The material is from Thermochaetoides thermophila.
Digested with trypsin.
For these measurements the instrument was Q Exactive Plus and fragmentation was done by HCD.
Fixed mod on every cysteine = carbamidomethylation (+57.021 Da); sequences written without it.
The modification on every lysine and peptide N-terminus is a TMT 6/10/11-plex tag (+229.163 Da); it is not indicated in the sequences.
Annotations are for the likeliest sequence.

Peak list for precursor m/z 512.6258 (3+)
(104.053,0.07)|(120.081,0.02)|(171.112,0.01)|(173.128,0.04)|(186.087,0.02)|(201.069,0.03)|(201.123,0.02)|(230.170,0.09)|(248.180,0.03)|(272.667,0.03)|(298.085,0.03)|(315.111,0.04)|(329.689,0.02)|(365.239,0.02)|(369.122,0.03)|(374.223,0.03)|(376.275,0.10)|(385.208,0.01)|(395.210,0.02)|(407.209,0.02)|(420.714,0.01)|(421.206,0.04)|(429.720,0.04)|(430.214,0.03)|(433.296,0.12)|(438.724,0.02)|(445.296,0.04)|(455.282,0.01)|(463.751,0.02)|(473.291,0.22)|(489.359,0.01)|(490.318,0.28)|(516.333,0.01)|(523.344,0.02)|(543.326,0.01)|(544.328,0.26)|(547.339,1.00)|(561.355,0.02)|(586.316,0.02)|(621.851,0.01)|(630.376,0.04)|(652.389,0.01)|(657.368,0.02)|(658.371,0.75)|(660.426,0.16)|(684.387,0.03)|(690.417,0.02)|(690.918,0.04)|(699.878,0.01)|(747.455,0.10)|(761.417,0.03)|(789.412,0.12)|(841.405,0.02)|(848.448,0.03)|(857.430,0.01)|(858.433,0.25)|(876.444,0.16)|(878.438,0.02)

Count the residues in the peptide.
A total of 12 residues.

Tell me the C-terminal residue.
Lysine [K].

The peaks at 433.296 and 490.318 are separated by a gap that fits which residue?
Here the gap is 57.022, a match for glycine (G) with its residue mass of 57.021.

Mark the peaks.
M immonium	104.053
internal VA	171.112
internal SL-CO	173.128
internal AN	186.087
internal SL	201.123
intact tag	230.170
b_2	374.223
y_1	376.275
y_2	433.296
a_3	445.296
b_3-H2O	455.282
b_3	473.291
y_3	490.318
a_4	516.333
b_4	544.328
y_4	547.339
a_5	630.376
b_5	658.371
y_5	660.426
y_6	747.455
a_6	761.417
b_6	789.412
a_7	848.448
b_7-H2O	858.433
b_7	876.444

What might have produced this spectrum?
GSVANMSLGGGK
How sure: near certain

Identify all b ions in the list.
b2, b3, b4, b5, b6 and b7.

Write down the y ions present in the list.
y1, y2, y3, y4, y5 and y6.